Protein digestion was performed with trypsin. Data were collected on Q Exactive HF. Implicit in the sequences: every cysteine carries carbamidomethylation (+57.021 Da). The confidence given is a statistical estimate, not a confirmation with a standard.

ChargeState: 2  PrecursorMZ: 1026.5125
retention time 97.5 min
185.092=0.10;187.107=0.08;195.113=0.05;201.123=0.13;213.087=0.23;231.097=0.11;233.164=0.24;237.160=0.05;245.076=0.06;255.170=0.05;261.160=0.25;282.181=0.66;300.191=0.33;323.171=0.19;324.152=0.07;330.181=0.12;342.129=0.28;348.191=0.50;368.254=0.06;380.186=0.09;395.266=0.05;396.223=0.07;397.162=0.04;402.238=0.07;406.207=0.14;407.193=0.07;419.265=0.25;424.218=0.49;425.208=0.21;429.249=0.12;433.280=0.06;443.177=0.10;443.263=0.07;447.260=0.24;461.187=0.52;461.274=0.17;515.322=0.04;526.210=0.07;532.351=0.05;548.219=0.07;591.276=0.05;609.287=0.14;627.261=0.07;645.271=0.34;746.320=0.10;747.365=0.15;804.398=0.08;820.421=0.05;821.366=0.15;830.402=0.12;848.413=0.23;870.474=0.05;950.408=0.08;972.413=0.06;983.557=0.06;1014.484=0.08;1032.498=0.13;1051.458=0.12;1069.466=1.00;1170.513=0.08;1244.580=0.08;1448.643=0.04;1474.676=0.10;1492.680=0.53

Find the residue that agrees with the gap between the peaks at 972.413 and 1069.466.
Measured gap 97.053 versus residue mass 97.053: a match to proline (P).

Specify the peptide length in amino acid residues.
Length: 19 residues.

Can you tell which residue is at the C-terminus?
The residue is threonine (T).

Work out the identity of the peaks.
internal PS 185.092 | b2+ 187.107 | internal PP 195.113 | internal SL 201.123 | internal PD 213.087 | y2-H2O+ 231.097 | internal LF-CO 233.164 | internal DE 245.076 | internal LF 261.160 | b3-H2O+ 282.181 | b3+ 300.191 | internal PPQ 323.171 | internal PPE 324.152 | internal SLF-H2O 330.181 | internal PDE 342.129 | internal SLF 348.191 | a4+ 419.265 | internal PPQT 424.218 | b4-H2O+ 429.249 | y4-H2O+ 443.177 | b4+ 447.260 | y4+ 461.187 | internal SLFI 461.274 | internal PSPDE 526.210 | y5+ 548.219 | internal PPETPS 609.287 | y6-H2O+ 627.261 | y6+ 645.271 | y7+ 746.320 | y9+ 972.413 | b9+ 983.557 | y10-H2O+ 1051.458 | y10+ 1069.466 | y11+ 1170.513 | y14-H2O+ 1474.676 | y14+ 1492.680

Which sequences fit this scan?
VSLFIPPQTPPETPSPDET (99%)

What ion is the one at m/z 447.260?
For m/z 447.260, the assignment is b4+: the first 4 residues (VSLF), charge 1+.

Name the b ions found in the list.
b2, b3, b4 and b9.

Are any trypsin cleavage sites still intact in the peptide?
The peptide contains none.